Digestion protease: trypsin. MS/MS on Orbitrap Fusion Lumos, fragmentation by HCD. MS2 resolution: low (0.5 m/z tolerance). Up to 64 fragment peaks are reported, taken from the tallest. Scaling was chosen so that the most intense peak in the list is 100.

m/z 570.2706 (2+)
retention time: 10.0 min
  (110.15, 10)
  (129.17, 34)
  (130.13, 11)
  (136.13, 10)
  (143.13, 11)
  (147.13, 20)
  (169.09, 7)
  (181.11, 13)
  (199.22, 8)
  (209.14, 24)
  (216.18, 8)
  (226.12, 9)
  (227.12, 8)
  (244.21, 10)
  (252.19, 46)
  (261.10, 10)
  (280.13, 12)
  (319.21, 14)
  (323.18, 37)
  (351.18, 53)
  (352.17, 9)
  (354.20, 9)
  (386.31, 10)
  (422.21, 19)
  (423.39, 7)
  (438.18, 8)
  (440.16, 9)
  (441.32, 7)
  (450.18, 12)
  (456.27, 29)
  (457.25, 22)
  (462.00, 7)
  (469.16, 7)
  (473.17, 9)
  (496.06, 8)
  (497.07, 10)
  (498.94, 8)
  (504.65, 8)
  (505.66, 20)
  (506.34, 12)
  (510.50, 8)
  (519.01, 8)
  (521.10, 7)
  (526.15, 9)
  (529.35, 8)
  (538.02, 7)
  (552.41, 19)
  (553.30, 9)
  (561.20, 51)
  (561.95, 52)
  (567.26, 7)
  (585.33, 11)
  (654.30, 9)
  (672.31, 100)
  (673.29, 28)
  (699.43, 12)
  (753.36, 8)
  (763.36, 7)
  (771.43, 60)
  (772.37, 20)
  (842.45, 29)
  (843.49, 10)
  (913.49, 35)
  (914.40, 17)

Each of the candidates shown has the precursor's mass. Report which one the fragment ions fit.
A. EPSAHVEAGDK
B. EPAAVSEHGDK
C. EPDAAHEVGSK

Answer: B
b and y ion matches: 9 for A, 14 for B and 7 for C.

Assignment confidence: high
Labelled peaks:
mz,ion
110.15,immonium H
129.17,y1-H2O
147.13,y1
199.22,a2
209.14,b2-H2O
227.12,b2
244.21,y2-H2O
280.13,b3-H2O
319.21,y3
351.18,b4-H2O
352.17,b4-H2O isotope
386.31,y7++
438.18,y4-H2O
456.27,y4
561.20,parent-H2O++
567.26,y5-H2O
585.33,y5
654.30,y6-H2O
672.31,y6
673.29,y6 isotope
753.36,y7-H2O
771.43,y7
772.37,y7 isotope
842.45,y8
843.49,y8 isotope
913.49,y9
914.40,y9 isotope